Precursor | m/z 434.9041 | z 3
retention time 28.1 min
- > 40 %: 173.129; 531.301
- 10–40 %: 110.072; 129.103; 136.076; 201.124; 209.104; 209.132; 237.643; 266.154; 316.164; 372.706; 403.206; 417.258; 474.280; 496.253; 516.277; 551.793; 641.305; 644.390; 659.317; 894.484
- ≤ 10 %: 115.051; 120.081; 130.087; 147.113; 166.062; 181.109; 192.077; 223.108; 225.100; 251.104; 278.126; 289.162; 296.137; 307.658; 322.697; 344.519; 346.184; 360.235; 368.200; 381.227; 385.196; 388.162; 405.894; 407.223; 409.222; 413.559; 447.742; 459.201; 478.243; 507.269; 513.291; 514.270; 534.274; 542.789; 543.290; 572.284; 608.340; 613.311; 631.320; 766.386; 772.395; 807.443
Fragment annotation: 147.113 is y1, 360.235 is y3, 417.258 is y4, 209.132 is y4++, 474.280 is y5, 237.643 is y5++, 531.301 is y6, 266.154 is y6++, 644.390 is y7, 322.697 is y7++, 807.443 is y8, 894.484 is y9, 447.742 is y9++, 516.277 is y10++, 344.519 is y10+++, 551.793 is y11++, 368.200 is y11+++, 608.340 is y12++, 405.894 is y12+++, 201.124 is b2, 409.222 is b4, 496.253 is b5, 659.317 is b6, 772.395 is b7, 129.103 is y1-H2O, 130.087 is y1-NH3, 514.270 is y6-NH3, 507.269 is y10-H2O++, 542.789 is y11-H2O++, 478.243 is b5-H2O, 641.305 is b6-H2O, 173.129 is a2, 381.227 is a4, 631.320 is a6, 115.051 is GG internal, 181.109 is AH-CO internal, 209.104 is AH internal, 223.108 is SY-CO internal, 225.100 is HS internal, 251.104 is SY internal, 278.126 is AHS-H2O internal, 296.137 is AHS internal, 388.162 is HSY internal, 459.201 is AHSY internal, 110.072 is imm. H, 136.076 is imm. Y
Best candidate: SLAHSYLGGGGRK
P(correct): 99%
Chemical formula: C56H91N19O17
Precursor mass error: +4.9 ppm
Bond coverage: 11 of 12
Stretches of unproven order: G11-R12

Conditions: The sample analysed here came from Homo sapiens. Conditions of this sample: material: cells; extract: HLA class I bound peptides (immunoprecipitation); method: Q Exactive. Fragmentation was carried out by HCD.